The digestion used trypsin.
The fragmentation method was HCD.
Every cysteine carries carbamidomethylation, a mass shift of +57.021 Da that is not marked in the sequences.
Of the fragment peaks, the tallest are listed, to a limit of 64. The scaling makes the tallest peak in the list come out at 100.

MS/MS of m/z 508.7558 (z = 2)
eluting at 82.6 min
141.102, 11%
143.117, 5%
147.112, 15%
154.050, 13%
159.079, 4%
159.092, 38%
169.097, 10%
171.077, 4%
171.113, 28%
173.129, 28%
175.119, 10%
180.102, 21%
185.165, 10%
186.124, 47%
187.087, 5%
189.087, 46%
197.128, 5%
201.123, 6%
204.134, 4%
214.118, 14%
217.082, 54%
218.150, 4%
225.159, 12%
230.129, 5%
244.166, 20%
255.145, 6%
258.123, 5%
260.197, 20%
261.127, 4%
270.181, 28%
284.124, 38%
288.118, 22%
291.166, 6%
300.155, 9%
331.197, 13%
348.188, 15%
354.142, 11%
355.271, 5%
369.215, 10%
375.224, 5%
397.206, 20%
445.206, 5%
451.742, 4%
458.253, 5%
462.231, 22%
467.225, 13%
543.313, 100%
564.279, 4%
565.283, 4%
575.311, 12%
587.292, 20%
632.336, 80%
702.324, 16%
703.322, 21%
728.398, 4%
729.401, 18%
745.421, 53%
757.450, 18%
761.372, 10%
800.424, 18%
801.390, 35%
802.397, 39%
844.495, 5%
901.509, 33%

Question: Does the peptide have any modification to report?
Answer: No modification to report.

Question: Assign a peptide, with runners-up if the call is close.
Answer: SEAWPADLK
Conf.: confident
Close rivals: -

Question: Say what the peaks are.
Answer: 543.313 y5; 217.082 b2; 189.087 a2; 284.124 PAD internal; 159.092 immonium W; 288.118 b3; 260.197 y2; 397.206 PADL internal; 800.424 y7; 729.401 y6; 147.112 y1; 300.155 ADL internal; 375.224 y3
Another precursor seems to contribute: IGVLGLNGSGK (2+, m/z 507.80): 171.113 b2; 204.134 y2; 270.181 b3; 291.166 y3; 348.188 y4; 462.231 y5; 575.311 y6; 632.336 y7; 745.421 y8; 901.509 y10